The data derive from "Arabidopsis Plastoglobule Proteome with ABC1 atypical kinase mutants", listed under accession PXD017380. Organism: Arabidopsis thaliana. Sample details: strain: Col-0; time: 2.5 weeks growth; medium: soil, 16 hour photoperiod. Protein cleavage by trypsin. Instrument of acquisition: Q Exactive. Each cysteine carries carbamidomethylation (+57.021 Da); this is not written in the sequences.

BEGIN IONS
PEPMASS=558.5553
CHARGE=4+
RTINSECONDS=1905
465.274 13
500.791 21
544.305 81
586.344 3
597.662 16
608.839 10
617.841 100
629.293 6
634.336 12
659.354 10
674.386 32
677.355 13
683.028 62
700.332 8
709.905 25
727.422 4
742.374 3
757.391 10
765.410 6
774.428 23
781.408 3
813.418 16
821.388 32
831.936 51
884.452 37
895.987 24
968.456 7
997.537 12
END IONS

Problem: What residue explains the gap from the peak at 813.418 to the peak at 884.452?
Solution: It works out to 71.034, which fits alanine (A) (residue mass 71.037).

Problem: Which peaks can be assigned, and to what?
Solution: {"y9²⁺": 465.27, "y10²⁺": 500.79, "y11²⁺": 544.31, "y17³⁺": 597.66, "y12-H2O²⁺": 608.84, "y12²⁺": 617.84, "y19³⁺": 659.35, "y13²⁺": 674.39, "y20³⁺": 683.03, "y14²⁺": 709.91, "y7-NH3": 727.42, "y15-H2O²⁺": 765.41, "y15²⁺": 774.43, "b8": 813.42, "y16²⁺": 831.94, "b9": 884.45, "y17²⁺": 895.99, "b10": 997.54}

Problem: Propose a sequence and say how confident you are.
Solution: ALAGQKDEALFSANAAALASRR (prob. 0.99)